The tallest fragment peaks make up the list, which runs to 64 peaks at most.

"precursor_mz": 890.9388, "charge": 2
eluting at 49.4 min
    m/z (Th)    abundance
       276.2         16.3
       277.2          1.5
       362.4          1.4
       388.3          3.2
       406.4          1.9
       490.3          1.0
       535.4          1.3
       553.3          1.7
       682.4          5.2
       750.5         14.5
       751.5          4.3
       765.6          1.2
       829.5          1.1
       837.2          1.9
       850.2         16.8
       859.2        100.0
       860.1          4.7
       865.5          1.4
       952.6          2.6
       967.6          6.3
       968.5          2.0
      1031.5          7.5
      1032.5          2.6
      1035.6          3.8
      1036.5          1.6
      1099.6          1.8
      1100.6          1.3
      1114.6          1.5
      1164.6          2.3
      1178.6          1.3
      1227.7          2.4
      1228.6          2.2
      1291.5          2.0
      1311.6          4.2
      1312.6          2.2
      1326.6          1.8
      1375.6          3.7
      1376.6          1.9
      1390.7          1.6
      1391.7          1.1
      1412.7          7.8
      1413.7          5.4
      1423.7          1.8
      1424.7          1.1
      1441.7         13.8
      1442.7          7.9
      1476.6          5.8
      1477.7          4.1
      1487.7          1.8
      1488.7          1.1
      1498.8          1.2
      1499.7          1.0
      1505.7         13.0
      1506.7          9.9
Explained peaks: 276.2 y(2), 682.4 b(3), 750.5 y(6), 751.5 y(6) M+1, 952.6 y(8), 1031.5 b(6), 1032.5 b(6) M+1, 1178.6 b(7), 1291.5 b(8), 1375.6 y(11), 1376.6 y(11) M+1, 1390.7 b(9), 1391.7 b(9) M+1, 1505.7 b(10), 1506.7 b(10) M+1
Candidate: (+304.21)-TFEM(+15.99)SDFIVDTR, very strong
PTMs: an iTRAQ 8-plex tag on the N-terminus and oxidation on M4
Formula: C71[13C]7H121N18[15N]O26S
Calculated monoisotopic mass: 1779.8656 Da
Mass error: -1.4 ppm
Source protein: Filamin B (Flnb, A0A0G2JXT8)
Neutral mass: 1779.863 Da
Residues the ladder does not order: F2-E3, S5-D6, T11-R12

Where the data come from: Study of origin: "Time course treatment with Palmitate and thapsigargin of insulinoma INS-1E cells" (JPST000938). Sample source (organism): Rattus rattus. Recorded for this sample: material: INS-1E insulinoma cells; strain: INS-1E. Peptides were produced with trypsin as the protease. Acquired on LTQ Orbitrap Velos with CID. MS2 resolution: low (0.5 m/z tolerance).